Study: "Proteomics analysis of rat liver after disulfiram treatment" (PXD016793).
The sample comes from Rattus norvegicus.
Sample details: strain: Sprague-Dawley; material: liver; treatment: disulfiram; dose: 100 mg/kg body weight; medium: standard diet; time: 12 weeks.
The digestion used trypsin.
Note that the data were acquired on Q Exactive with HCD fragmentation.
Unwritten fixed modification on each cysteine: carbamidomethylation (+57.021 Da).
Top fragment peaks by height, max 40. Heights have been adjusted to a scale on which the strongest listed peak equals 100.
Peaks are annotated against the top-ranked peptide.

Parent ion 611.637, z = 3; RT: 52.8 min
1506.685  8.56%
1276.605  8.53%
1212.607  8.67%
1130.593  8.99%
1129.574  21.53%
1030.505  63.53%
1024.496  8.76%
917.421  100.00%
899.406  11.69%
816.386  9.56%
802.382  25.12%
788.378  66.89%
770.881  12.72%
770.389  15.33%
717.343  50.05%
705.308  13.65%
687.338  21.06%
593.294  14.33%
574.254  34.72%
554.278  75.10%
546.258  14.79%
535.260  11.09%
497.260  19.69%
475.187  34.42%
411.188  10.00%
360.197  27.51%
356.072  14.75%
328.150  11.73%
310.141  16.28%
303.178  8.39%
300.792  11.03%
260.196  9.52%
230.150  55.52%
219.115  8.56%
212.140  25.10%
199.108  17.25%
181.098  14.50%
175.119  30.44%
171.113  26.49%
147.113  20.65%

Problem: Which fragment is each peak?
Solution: y1 175.119, y2 303.178, y3 360.197, y4 497.260, y5 554.278, y6 717.343, y7 788.378, y8 917.421, y9 1030.505, y10 1129.574, y11 1276.605, y13 1506.685, y14^2 802.382, b2 230.150, y8-H2O 899.406, y11-CH4SO 1212.607, b2-H2O 212.140, internal PT-CO 171.113, internal PT-H2O 181.098, internal PT 199.108, internal PTE-H2O 310.141, internal PTE 328.150, internal PTEM(ox) 475.187, internal PTEM(ox)V 574.254, internal PTEM(ox)VI 687.338

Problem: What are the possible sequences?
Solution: {"TKPTEM(ox)VIEAYGHGQR": "almost certain"}

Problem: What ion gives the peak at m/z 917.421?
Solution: The annotation at m/z 917.421 is y8, which stands for the last 8 residues (EAYGHGQR), charge 1+.

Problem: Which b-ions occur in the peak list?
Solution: b2.

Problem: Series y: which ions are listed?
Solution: y1, y2, y3, y4, y5, y6, y7, y8, y9, y10, y11, y13 and y14.

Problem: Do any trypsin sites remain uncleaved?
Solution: Zero.